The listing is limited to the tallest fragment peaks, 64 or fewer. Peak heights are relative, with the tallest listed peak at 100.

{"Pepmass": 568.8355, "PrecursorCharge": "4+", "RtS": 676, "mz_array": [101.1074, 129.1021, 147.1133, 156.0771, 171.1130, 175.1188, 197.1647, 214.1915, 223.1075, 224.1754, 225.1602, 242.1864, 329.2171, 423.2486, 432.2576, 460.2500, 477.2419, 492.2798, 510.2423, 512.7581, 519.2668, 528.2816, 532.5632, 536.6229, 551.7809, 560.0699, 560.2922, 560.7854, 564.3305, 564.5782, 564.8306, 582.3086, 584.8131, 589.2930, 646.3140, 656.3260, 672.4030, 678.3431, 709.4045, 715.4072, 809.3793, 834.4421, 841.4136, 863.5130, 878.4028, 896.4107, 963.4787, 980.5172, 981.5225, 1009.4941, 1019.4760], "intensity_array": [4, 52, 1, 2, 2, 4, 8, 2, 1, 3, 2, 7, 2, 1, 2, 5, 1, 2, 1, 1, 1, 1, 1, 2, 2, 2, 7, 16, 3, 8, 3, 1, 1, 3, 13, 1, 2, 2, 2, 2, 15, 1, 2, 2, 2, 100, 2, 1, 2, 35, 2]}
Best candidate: KEDIERGQVIIKPGTVKPHK, probability 0.90
Mods: none
Monoisotopic mass: 2271.3063 Da
Precursor mass error: +2.9 ppm
Matched intensity: 26%
Protein: Elongation factor Tu (tuf, B2UQY9)
Position in protein: 284-303
Precursor neutral mass: 2271.313 Da
Fragment matches: a1 = 101.1074, y1-H2O = 129.1021, y1 = 147.1133, y8-H2O++ = 423.2486, y8++ = 432.2576, b9-H2O++ = 519.2668, b9++ = 528.2816, prec-H2O++++ = 564.3305, prec-NH3++++ = 564.5782, prec-NH3++++ iso1 = 564.8306, b10++ = 584.8131, y18+++ = 672.4030, b19+++ = 709.4045, y19+++ = 715.4072, y8 = 863.5130

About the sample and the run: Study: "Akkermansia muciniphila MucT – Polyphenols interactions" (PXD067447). The sample was obtained from Akkermansia muciniphila ATCC BAA-835. Experimental condition: strain: MucT (ATCC BAA-835); material: cells; medium: basal medium; treatment: vehicle control; time: 21 h. Digestion: trypsin. Peptides were fragmented with HCD and the spectra were recorded on Orbitrap Exploris 480.